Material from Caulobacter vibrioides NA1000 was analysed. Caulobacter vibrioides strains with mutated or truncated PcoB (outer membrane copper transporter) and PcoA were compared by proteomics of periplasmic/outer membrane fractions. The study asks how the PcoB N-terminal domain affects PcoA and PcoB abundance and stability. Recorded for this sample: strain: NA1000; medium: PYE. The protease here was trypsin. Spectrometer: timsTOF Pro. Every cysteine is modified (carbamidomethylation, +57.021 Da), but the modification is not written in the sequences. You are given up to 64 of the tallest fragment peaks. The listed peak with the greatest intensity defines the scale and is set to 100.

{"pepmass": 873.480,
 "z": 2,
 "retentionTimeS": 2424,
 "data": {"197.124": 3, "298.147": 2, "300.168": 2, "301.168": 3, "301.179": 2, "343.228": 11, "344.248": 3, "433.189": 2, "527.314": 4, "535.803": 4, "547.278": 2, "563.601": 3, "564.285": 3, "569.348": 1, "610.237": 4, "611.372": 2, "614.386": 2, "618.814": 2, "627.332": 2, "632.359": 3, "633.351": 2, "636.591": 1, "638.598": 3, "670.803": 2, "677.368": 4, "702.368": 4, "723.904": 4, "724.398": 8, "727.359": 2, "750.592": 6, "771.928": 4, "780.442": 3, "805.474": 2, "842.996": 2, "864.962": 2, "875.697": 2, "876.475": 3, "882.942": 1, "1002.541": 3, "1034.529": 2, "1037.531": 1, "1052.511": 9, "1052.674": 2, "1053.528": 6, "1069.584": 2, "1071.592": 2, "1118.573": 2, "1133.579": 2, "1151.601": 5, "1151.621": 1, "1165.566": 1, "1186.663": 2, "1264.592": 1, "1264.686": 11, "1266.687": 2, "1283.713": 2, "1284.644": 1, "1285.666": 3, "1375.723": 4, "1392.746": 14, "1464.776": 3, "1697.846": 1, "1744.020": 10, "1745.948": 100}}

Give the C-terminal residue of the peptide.
It is lysine (K).

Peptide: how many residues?
Peptide length = 15 residues.

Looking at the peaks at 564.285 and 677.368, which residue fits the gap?
Gap: 113.083 | Match: leucine or isoleucine (L/I) | Residue mass: 113.084

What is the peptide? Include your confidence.
1) WLYTIKPDDISAPVK, very strong

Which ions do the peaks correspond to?
343.228 (y3 +PVK); 614.386 (y6 +ISA); 1069.584 (y10); 1283.713 (y12 +TI); 723.904 (y13++ +Y); 780.442 (y14++ +L); 300.168 (b2 +WL); 564.285 (b4 +YT); 677.368 (b5 +I); 805.474 (b6 +K); 702.368 (b12++); 1266.687 (y12-NH3); 633.351 (y12-H2O++); 771.928 (y14-NH3++); 864.962 (p-NH3++); 1745.948 (p)

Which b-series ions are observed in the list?
b2, b4, b5, b6 and b12.

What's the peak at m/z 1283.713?
m/z 1283.713: y12, the last 12 residues (TIKPDDISAPVK), charge 1+.